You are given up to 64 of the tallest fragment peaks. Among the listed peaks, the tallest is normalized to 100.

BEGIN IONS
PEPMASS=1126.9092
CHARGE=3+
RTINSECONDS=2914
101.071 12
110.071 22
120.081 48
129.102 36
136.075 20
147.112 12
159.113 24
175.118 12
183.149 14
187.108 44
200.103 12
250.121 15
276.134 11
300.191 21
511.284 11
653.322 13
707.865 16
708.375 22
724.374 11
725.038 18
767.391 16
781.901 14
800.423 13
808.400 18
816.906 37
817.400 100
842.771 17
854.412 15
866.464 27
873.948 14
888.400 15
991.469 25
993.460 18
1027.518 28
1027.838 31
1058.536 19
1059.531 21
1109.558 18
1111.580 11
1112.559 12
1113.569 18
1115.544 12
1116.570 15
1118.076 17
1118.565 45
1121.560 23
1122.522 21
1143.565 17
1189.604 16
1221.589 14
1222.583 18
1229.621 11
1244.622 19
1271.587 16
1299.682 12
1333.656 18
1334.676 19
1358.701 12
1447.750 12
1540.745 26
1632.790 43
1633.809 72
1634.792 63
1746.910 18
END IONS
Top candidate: none found

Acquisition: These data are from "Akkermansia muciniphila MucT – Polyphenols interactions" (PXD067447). In terms of species, the sample is from Akkermansia muciniphila ATCC BAA-835. Cell pellets lysed by sonication in Tris buffer, proteins reduced, alkylated and trypsin digested; peptides analysed by nanoLC-MS/MS on an nLC1000 with an Orbitrap Exploris 480. Recorded for this sample: strain: MucT (ATCC BAA-835); material: cells; medium: basal medium; treatment: vehicle control; time: 21 h. The peptides come from proteins digested with trypsin. MS/MS on Orbitrap Exploris 480, fragmentation by HCD.